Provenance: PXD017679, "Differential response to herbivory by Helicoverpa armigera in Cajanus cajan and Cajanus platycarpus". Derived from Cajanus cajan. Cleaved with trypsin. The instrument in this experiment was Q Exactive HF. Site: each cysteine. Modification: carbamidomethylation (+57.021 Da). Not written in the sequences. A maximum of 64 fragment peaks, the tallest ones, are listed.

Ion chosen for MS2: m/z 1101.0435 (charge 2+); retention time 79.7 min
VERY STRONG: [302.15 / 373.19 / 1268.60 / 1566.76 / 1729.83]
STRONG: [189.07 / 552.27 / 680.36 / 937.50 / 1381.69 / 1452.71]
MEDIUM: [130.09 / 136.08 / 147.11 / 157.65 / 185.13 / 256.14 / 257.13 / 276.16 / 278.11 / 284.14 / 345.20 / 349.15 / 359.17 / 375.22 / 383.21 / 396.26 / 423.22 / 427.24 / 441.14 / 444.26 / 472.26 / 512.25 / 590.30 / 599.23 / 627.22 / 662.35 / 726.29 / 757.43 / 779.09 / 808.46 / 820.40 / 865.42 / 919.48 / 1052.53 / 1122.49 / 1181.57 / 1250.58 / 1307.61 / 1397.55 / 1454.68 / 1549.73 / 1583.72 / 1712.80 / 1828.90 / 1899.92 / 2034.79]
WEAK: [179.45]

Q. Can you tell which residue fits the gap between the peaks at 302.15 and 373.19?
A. For a gap of 71.04, the match is alanine (A), with residue mass 71.04.

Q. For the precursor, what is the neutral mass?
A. The neutral mass is 2200.072 Da, from (m/z − 1.00728) × 2.

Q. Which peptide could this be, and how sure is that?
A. GMLAVYNALSEDEKKEFEK (firm)

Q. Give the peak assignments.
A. 130.09: y1-17 | 136.08: imm. Y | 147.11: y1 | 185.13: int. LA | 189.07: b2 | 276.16: y2 | 278.11: int. YN | 284.14: b3-18 | 302.15: b3 | 345.20: a4 | 349.15: int. YNA | 373.19: b4 | 423.22: y3 | 444.26: a5 | 472.26: b5 | 552.27: y4 | 662.35: y5-18 | 680.36: y5 | 808.46: y6 | 820.40: b8 | 865.42: y14^2 | 919.48: y7-18 | 937.50: y7 | 1052.53: y8 | 1181.57: y9 | 1250.58: y10-18 | 1268.60: y10 | 1381.69: y11 | 1452.71: y12 | 1549.73: y13-17 | 1566.76: y13 | 1712.80: y14-17 | 1729.83: y14 | 1828.90: y15 | 1899.92: y16

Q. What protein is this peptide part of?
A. Ketol-acid reductoisomerase, chloroplastic (KK1_028645, A0A151S497), residues 347 to 365.

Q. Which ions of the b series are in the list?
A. b2, b3, b4, b5 and b8.

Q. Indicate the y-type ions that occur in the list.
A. y1, y2, y3, y4, y5, y6, y7, y8, y9, y10, y11, y12, y13, y14, y15 and y16.

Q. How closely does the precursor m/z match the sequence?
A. The error is +0.1 ppm, given a calculated m/z of 1101.0434.